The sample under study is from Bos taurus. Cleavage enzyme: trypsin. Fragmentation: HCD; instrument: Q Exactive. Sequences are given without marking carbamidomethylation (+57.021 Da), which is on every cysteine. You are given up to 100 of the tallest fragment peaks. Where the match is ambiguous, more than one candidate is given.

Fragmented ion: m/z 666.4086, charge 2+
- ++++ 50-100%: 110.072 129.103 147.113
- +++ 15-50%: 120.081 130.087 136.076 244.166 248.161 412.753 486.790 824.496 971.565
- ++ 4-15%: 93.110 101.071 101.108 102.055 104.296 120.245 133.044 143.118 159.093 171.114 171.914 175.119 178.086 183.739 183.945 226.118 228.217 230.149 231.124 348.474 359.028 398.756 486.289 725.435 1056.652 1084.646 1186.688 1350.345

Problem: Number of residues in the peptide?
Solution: Peptide length = 11 residues.

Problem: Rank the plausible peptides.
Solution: KTRIPEVFLTK, probability 99%

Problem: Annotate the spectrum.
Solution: 129.103 [y(1)-H2O], 147.113 [y(1)], 120.081 [imm F], 248.161 [y(2)], 130.087 [y(1)-NH3], 412.753 [b(7)(2+)], 971.565 [b(8)], 824.496 [b(7)], 486.289 [b(8)(2+)], 1084.646 [b(9)], 1056.652 [a(9)], 725.435 [b(6)], 101.108 [a(1)], 1186.688 [y(10)-NH3], 102.055 [imm E], 230.149 [b(2)]

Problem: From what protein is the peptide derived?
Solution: Vitamin D-binding protein (I7CT57), residues 352 to 362 (shared; other genes: 1).

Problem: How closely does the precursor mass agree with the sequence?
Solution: A theoretical m/z of 666.4059 puts the error at +4.0 ppm.